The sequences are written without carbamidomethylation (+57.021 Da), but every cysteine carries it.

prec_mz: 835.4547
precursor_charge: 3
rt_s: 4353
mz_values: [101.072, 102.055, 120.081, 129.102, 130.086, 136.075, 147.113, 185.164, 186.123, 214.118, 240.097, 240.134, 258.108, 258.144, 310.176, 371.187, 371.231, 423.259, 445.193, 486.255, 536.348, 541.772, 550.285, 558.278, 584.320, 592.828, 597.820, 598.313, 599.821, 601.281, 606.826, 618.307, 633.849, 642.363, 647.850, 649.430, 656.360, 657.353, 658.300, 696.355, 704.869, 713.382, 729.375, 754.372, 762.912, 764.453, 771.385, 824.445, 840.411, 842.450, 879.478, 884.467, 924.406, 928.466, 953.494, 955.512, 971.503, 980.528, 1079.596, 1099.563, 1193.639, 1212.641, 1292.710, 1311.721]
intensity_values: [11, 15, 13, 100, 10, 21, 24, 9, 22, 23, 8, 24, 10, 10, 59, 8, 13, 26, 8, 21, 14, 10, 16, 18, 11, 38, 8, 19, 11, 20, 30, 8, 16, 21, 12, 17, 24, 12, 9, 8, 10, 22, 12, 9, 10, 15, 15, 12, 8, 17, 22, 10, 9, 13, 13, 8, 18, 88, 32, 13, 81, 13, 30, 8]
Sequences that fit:
#1 KELDDKLEQLVNVTDDLLIYK (0.99)
Theoretical neutral mass: 2503.3421 Da; Error: +0.1 ppm; Bonds covered: 18 of 20; From protein: Tektin-1 (TEKT1, Q969V4); Neutral mass: 2503.342 Da; Order not fixed by the main ion series: K1-E2, L7-E8
Labelled peaks: y1 = 147.113, y2 = 310.176, y3 = 423.259, y4 = 536.348, y5 = 649.430, y6 = 764.453, y7 = 879.478, y8 = 980.528, y9 = 1079.596, y10 = 1193.639, y11 = 1292.710, b2 = 258.144, b3 = 371.231, b4 = 486.255, b5 = 601.281, b6 = 729.375, b8 = 971.503, b9 = 1099.563, b9^2 = 550.285, b10 = 1212.641, b10^2 = 606.826, b11 = 1311.721, b11^2 = 656.360, b12^2 = 713.382, b13^2 = 762.912, b16^2 = 928.466, y1-18 = 129.102, y1-17 = 130.086, b2-18 = 240.134, b7-18 = 824.445, b8-18 = 953.494, b9-17^2 = 541.772, b10-18^2 = 597.820, b10-17^2 = 598.313, b11-17^2 = 647.850, b12-17^2 = 704.869, internal-VN-28 = 186.123, internal-VN = 214.118, internal-EQ-18 = 240.097, internal-EQ = 258.108, internal-TDDL = 445.193, imm Q = 101.072, imm E = 102.055, imm Y = 136.075

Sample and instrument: Organism: Homo sapiens. Recorded for this sample: material: ejaculated spermatozoa. Enzyme: trypsin. Fragmentation method: HCD.